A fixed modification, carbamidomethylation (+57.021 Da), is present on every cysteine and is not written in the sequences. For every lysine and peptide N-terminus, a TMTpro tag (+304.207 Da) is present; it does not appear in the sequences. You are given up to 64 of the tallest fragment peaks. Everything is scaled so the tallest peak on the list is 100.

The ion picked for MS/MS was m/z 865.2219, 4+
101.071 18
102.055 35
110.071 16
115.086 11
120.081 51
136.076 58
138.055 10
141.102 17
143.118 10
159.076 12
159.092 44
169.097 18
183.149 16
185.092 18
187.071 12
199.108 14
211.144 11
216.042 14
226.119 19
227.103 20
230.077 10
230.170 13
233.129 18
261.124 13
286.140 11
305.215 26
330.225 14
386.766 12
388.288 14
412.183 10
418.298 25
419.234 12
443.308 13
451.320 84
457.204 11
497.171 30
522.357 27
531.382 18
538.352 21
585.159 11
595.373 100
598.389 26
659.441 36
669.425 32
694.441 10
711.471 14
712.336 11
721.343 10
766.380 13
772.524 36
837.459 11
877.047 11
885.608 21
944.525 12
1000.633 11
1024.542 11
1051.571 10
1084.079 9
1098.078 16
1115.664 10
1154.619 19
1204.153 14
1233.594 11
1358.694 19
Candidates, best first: {"IIQLLDDY(ph)PKCFIVGADNVGSK": "secure"}
Mods: phosphorylation on Y8
Theoretical neutral mass: 3456.8550 Da
Mass error: +1.0 ppm
Explained intensity: 53%
Bond coverage: 17 of 21
Order not fixed by the main ion series: P9-K10, G15-N18
Assignments:
- imm Q, 101.07
- imm F, 120.08
- imm Y, 136.08
- internal-AD-CO, 159.08
- internal-AD, 187.07
- imm Y(ph), 216.04
- internal-DN, 230.08
- intact tag, 305.22
- b1, 418.30
- y1, 451.32
- b2, 531.38
- y2, 538.35
- y3, 595.37
- b3, 659.44
- y4, 694.44
- b4, 772.52
- internal-PKCF, 837.46
- b5, 885.61
- b10++, 944.53
- b6, 1000.63
- b11++, 1024.54
- y8, 1051.57
- b12++, 1098.08
- b7, 1115.66
- b13++, 1154.62
- b14++, 1204.15
- b8, 1358.69

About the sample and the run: organism=Homo sapiens. Experimental condition: material: pancreatic cancer cells. Protease used: trypsin. MS/MS on Orbitrap Exploris 480, fragmentation by HCD.